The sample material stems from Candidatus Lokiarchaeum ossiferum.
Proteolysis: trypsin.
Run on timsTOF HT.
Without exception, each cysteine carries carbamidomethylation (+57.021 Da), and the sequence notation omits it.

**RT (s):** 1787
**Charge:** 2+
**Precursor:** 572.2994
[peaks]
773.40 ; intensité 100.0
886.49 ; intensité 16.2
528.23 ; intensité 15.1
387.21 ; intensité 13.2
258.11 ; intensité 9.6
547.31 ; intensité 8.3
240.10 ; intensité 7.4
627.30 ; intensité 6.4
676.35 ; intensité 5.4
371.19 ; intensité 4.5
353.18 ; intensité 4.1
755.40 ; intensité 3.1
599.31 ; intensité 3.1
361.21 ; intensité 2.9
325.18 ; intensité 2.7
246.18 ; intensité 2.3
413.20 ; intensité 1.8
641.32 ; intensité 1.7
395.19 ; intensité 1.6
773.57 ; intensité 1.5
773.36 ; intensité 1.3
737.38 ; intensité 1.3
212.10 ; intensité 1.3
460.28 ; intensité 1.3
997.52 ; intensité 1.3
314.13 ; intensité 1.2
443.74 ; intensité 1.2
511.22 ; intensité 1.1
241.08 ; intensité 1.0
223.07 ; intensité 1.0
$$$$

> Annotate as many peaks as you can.
240.10 -> b2-H2O, 241.08 -> b2-NH3, 246.18 -> y2, 258.11 -> b2, 314.13 -> int. PES, 353.18 -> b3-H2O, 361.21 -> y3, 371.19 -> b3, 387.21 -> y7++, 413.20 -> int. PESV, 443.74 -> y8++, 460.28 -> y4, 528.23 -> int. PESVD, 547.31 -> y5, 627.30 -> int. PESVDV, 676.35 -> y6, 755.40 -> y7-H2O, 773.40 -> y7, 886.49 -> y8, 997.52 -> y9-NH3

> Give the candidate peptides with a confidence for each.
{"EQIPESVDVK": 0.99}

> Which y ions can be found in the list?
y2, y3, y4, y5, y6, y7 and y8.

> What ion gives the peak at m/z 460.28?
The ion y4 gives the peak at m/z 460.28; it corresponds to the last 4 residues (VDVK), charge 1+.

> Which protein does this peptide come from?
Actin, cytoplasmic 2 (NEF87_003313, A0ABY6HUK8), residues 322 to 331.